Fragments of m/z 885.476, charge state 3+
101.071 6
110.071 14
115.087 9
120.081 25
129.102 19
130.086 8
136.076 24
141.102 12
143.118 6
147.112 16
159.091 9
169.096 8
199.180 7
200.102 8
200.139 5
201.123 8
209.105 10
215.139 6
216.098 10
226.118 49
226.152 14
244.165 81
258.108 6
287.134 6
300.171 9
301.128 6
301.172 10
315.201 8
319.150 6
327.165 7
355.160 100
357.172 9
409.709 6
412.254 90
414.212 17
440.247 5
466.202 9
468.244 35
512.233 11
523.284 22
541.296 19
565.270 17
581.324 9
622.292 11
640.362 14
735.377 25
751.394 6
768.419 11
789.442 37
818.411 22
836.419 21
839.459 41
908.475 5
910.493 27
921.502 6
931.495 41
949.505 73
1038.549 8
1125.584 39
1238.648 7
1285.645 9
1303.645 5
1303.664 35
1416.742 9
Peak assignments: 147.112 y1, 244.165 y2, 315.201 y3, 412.254 y4, 541.296 y5, 640.362 y6, 768.419 y7, 839.459 y8, 910.493 y9, 1038.549 y10, 1125.584 y11, 209.105 b2, 466.202 b4, 565.270 b5, 622.292 b6, 735.377 b7, 836.419 b8, 949.505 b9, 1303.664 b12, 1416.742 b13, 908.475 b17(2+), 129.102 y1-H2O, 130.086 y1-NH3, 226.152 y2-H2O, 523.284 y5-H2O, 751.394 y7-NH3, 319.150 b3-H2O, 818.411 b8-H2O, 409.709 b8-H2O(2+), 931.495 b9-H2O, 1285.645 b12-H2O, 141.102 int. PA-CO, 169.096 int. PA, 200.102 int. AQ, 201.123 int. IS, 215.139 int. IT, 216.098 int. SQ, 226.118 int. PQ, 258.108 int. QE, 287.134 int. SQA, 355.160 int. PQE, 357.172 int. QEV, 440.247 int. TLPQ, 468.244 int. LPQE, 581.324 int. PQELI, 101.071 imm. Q, 110.071 imm. H
Proposed sequence: HAQEVGITLPQELISQAAQVEPAPK
How sure: 99%
Other contenders: n/a
PTMs: none | Elemental formula: C117H192N32O38 | Monoisotopic mass: 2653.4075 Da | Bond coverage: 20 of 24 | Observed mass: 2653.406 Da | Stretches of unproven order: H1-A2, Q3-E4, P10-E12

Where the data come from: The proteins underwent trypsin digestion. Spectrometer: Q Exactive. The software merged each recognised isotope cluster into one peak at charge 1.